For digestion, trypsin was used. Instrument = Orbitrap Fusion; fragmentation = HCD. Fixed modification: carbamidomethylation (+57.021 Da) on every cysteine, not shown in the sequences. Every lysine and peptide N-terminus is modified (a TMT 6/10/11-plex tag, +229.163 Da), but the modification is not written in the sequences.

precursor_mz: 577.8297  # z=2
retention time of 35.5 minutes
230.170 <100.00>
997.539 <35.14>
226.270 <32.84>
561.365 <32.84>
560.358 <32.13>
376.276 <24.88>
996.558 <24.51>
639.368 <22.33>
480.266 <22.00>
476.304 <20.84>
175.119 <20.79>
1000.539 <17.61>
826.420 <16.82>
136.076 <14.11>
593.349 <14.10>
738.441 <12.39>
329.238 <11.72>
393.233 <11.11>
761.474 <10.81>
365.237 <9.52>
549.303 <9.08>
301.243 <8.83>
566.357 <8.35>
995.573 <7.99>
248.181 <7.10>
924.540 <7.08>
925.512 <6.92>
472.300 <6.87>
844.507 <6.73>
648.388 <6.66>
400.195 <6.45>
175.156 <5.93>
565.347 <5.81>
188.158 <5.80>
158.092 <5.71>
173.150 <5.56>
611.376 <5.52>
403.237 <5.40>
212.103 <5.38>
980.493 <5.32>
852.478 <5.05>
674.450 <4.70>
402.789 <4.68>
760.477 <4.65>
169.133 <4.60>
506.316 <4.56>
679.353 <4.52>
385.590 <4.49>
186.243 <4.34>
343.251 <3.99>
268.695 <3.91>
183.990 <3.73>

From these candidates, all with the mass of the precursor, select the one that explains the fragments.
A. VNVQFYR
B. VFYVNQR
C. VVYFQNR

The answer is B.

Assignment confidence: 99%
Annotation:
  175.119 y1 +R
  679.353 y5
  826.420 y6 +F
  329.238 b1 +V
  476.304 b2 +F
  639.368 b3 +Y
  738.441 b4 +V
  852.478 b5 +N
  158.092 y1-NH3
  400.195 y3-NH3
  301.243 a1
  611.376 a3
  136.076 immonium Y
  230.170 whole tag